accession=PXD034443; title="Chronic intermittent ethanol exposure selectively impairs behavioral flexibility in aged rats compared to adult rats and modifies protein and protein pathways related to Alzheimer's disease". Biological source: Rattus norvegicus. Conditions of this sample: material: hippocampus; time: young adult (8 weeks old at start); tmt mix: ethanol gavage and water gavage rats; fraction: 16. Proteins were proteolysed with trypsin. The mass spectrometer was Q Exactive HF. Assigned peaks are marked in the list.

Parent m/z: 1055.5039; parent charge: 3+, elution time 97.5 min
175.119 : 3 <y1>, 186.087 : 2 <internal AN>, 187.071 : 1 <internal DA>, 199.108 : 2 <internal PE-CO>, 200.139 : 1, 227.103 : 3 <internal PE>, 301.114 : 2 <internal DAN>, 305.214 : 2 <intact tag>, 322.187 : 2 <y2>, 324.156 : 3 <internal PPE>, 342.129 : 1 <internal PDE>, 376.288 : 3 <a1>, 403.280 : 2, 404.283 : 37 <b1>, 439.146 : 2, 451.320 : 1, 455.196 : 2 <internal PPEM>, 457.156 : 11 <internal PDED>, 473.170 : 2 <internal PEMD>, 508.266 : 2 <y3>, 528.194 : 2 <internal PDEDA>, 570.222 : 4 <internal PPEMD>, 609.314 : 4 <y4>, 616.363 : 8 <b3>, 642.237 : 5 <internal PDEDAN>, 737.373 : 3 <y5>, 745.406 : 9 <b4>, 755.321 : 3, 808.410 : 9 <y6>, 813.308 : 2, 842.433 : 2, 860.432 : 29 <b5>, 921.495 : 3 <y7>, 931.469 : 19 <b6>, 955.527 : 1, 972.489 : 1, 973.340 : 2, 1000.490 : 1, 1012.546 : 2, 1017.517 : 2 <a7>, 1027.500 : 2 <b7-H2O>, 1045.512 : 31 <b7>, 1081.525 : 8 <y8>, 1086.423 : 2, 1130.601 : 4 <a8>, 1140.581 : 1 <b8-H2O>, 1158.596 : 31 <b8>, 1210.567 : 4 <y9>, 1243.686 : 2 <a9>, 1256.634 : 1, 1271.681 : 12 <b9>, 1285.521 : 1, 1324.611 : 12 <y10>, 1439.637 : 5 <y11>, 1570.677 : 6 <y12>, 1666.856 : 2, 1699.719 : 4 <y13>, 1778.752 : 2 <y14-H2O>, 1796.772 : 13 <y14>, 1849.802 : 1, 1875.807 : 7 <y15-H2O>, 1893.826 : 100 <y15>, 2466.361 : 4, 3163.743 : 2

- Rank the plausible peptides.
  [TMTpro]-VPDEDANLIPPEMDNEC[Carbamidomethyl]IAQTWFR
Posterior probability: 99%

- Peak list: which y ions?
  y1, y2, y3, y4, y5, y6, y7, y8, y9, y10, y11, y12, y13, y14 and y15.

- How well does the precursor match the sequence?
  Error in ppm: -0.5 (calculated m/z 1055.5045).